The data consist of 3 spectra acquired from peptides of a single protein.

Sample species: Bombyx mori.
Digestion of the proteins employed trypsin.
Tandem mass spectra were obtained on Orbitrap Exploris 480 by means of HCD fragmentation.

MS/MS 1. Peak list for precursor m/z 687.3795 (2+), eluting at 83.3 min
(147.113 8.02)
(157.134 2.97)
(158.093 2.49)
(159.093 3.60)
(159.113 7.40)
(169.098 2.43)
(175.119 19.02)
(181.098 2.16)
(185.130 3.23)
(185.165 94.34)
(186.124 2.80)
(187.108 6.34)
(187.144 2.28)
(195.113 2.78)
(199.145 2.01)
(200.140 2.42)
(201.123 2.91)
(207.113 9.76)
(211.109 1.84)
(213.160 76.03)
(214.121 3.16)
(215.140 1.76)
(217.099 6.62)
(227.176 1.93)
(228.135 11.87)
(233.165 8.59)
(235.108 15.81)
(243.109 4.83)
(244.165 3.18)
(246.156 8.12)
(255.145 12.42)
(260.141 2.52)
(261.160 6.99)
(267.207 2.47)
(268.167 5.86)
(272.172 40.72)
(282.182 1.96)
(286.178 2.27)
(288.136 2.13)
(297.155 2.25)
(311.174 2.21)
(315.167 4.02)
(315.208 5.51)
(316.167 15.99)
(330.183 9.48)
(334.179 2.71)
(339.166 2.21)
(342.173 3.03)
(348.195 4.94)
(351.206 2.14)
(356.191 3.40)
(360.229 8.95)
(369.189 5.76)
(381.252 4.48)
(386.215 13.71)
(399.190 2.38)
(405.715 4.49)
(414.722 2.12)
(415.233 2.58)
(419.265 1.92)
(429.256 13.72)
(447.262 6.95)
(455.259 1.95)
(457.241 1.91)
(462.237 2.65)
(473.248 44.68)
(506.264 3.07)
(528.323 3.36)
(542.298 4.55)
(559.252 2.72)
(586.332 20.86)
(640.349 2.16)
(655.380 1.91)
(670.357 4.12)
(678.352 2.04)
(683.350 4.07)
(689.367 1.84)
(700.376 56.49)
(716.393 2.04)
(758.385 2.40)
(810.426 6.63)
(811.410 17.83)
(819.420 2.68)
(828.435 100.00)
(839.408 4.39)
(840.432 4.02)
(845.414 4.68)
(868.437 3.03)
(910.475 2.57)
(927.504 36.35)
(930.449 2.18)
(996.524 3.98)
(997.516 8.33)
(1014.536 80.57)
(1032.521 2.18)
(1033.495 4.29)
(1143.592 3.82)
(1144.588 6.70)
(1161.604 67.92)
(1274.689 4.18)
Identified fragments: y1-17 (158.09); internal SV-28 (159.11); internal SV-18 (169.10); y1 (175.12); a2 (185.17); internal SV (187.11); internal VQ-28 (200.14); internal IS (201.12); internal FS-28 (207.11); b2 (213.16); internal FS-18 (217.10); internal VQ (228.14); internal LF-28 (233.17); internal FS (235.11); internal QN (243.11); y2-17 (255.15); internal LF (261.16); y2 (272.17); internal SVQ-18 (297.16); internal SVQ (315.17); internal FSV-18 (316.17); internal LFS-18 (330.18); internal FSV (334.18); internal LFS (348.20); internal QNI (356.19); b3 (360.23); y3-17 (369.19); y3 (386.22); y7-18^2+ (405.72); y7^2+ (414.72); a4 (419.27); b4 (447.26); internal VQNI (455.26); internal FSVQ (462.24); y4 (473.25); b5-18 (528.32); y5 (586.33); y6-17 (683.35); y6 (700.38); y7-18 (810.43); y7-17 (811.41); y7 (828.44); y8-17 (910.48); y8 (927.50); y9-18 (996.52); y9-17 (997.52); y9 (1014.54); y10-18 (1143.59); y10-17 (1144.59); y10 (1161.60); y11 (1274.69)
Plausible peptides:
1. VLFSVQNISNPR: 0.99

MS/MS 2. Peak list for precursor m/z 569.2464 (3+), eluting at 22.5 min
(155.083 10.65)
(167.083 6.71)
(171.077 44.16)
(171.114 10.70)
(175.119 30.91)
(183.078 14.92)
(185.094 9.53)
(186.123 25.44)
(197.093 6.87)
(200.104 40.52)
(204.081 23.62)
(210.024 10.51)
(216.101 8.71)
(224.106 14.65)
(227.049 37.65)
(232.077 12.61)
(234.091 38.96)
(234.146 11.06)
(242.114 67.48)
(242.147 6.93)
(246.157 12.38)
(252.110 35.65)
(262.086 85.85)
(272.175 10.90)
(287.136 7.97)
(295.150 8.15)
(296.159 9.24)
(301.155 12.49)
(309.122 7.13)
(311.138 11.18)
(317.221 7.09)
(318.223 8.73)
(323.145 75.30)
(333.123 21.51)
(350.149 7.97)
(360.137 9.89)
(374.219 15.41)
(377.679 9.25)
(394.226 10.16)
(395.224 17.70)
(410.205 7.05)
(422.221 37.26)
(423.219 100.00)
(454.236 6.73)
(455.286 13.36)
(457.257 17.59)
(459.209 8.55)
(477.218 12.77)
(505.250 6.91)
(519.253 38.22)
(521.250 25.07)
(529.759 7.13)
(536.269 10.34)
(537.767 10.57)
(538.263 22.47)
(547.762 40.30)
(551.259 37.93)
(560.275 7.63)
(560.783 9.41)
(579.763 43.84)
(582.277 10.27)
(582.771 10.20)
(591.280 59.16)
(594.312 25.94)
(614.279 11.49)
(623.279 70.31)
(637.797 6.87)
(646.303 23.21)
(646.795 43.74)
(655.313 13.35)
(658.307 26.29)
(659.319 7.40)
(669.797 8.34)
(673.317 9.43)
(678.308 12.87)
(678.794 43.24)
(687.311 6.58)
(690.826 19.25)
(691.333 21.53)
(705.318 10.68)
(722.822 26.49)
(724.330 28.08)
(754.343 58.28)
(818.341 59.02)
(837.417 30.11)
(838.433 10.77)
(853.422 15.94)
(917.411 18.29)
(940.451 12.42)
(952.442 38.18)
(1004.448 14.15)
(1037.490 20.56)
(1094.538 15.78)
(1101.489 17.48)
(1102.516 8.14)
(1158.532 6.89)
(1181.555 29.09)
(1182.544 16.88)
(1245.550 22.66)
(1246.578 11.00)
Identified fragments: y1 (175.12); internal SGP-18 (224.11); a2 (234.09); internal SGP (242.11); y2 (246.16); b2 (262.09); internal AQS (287.14); b3 (333.12); internal C[Carbamidomethyl]AQ (360.14); y3 (374.22); y7^2+ (459.21); y9-64^2+ (519.25); y4 (521.25); y10-64^2+ (547.76); y9^2+ (551.26); y10^2+ (579.76); y11-64^2+ (591.28); y5-64 (594.31); y11-18^2+ (614.28); y11^2+ (623.28); y12-64^2+ (655.31); y5 (658.31); y12-18^2+ (678.31); y12-17^2+ (678.79); y12^2+ (687.31); y13-64^2+ (690.83); y13-64^2+ isotope (691.33); y13^2+ (722.82); y6-64 (754.34); y6 (818.34); y7 (917.41); y8-64 (940.45); y8 (1004.45); y9 (1101.49); y10 (1158.53); y11-64 (1181.56); y11 (1245.55)
Plausible peptides:
1. TC[Carbamidomethyl]AQSGPSVC[Carbamidomethyl]HM[Oxidation]QAR: 0.99

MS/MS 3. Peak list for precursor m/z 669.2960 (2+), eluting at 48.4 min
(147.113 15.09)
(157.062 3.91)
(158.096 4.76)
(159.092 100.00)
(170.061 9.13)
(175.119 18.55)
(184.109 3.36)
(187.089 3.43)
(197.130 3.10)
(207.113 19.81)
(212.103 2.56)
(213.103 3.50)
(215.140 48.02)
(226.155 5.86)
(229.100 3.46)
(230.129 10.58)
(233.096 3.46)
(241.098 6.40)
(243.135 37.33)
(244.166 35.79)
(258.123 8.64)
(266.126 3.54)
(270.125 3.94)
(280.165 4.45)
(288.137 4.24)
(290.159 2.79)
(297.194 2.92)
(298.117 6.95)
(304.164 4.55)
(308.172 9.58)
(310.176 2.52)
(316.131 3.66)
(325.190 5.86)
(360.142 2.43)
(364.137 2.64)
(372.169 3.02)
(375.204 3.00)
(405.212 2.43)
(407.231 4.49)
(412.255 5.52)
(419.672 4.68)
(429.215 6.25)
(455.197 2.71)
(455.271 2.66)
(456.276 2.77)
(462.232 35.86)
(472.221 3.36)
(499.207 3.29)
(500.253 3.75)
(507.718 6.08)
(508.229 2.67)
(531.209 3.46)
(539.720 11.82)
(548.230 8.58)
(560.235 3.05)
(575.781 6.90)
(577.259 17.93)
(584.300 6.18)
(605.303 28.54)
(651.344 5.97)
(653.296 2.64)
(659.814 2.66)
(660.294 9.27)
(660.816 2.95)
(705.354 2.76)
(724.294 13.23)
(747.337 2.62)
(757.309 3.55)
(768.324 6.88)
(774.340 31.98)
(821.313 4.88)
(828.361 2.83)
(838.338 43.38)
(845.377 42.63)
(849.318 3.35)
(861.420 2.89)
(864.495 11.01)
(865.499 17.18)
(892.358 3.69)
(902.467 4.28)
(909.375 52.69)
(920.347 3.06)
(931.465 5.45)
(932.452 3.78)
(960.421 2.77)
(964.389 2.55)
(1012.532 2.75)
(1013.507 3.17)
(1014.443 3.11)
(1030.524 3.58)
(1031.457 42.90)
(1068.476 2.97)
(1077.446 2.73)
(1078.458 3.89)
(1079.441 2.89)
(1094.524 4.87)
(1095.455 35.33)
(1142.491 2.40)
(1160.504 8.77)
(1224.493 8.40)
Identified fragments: Imm-W (159.09); y1 (175.12); a2 (215.14); internal WA-28 (230.13); b2 (243.14); internal WA (258.12); internal EW-28 (288.14); internal EW-18 (298.12); y2 (304.16); internal EW (316.13); internal WAN (372.17); y3 (405.21); y7^2+ (419.67); b3 (429.22); y4 (462.23); b4 (500.25); y9-17^2+ (539.72); y9^2+ (548.23); y5-17 (560.24); y5 (577.26); parent-18^2+ (660.29); y6 (724.29); y7-64 (774.34); y7-17 (821.31); y7 (838.34); y8-64 (845.38); y8 (909.38); y9-64 (1031.46); y9-18 (1077.45); y9 (1095.46); y10-64 (1160.50); y10 (1224.49)
Plausible peptides:
1. IEWANM[Oxidation]DGTER: 0.99

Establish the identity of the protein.
Nidogen (100286769, A0A8R2G7Q2).

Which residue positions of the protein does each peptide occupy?
TCAQSGPSVCHMQAR (266-280), VLFSVQNISNPR (1110-1121), IEWANMDGTER (1144-1154).

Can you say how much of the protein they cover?
Coverage 3% (38/1299 residues).